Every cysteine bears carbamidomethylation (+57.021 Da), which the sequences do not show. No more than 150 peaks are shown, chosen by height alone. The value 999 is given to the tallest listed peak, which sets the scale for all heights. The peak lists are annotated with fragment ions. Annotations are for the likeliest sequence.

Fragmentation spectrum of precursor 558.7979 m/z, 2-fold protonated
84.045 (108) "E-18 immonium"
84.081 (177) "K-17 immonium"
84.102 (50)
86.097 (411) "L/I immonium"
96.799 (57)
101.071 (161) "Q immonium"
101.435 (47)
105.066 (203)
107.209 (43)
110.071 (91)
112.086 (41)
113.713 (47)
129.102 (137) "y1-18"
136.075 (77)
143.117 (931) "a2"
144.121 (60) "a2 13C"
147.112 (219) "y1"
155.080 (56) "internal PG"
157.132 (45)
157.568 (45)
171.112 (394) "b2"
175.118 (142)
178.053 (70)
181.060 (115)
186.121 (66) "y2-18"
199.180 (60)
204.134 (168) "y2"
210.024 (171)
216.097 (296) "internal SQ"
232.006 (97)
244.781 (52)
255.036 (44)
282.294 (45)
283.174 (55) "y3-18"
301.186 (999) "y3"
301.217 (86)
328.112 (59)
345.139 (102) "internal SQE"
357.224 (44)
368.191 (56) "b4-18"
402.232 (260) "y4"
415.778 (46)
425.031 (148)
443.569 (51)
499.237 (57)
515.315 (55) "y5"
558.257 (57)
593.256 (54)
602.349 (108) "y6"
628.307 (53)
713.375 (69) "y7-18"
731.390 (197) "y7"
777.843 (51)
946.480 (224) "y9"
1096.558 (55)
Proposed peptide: AVSQESLTPGK - almost certain
Modifications: none | Precursor mass error: -0.9 ppm | Cleavages seen: 8 of 10 | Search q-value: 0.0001 | Protein: Nexilin (Nexn, Q9Z2J4) | Residues: 343-353 | Species: Rattus norvegicus

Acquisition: The analysed material came from Rattus norvegicus. Sample conditions: material: bone marrow mesenchymal stem cells (lysate); pull-down: anti-IPO7 antibody; extract: immunoprecipitate. Protein cleavage by trypsin. Note that the instrument was Q Exactive. Processing: isotope clusters collapsed and converted to charge 1; other peaks left as measured.